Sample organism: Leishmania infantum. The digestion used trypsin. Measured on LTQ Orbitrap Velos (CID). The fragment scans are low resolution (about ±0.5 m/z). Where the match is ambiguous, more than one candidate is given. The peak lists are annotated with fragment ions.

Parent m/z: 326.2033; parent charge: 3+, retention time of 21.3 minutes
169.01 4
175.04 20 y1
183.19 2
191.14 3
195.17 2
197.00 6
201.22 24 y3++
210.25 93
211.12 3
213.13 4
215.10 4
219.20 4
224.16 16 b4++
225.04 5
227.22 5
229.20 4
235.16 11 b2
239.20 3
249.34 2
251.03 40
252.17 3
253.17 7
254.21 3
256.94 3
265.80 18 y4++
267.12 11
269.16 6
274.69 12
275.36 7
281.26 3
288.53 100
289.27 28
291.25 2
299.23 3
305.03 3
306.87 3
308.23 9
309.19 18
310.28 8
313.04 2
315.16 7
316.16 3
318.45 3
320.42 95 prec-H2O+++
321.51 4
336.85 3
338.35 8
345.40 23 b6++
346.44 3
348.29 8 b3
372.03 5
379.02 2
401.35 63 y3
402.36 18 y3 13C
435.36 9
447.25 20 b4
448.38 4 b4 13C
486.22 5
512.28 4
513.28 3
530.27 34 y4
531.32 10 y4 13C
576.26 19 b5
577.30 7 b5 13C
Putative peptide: PHLVELLR
Confidence in the match: near certain, 99%
Alternative assignments: none
Modifications: none
Elemental formula: C45H77N13O11
Mass error: +1.6 ppm
Share of listed intensity explained: 45%
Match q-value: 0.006
Precursor neutral mass: 975.588 Da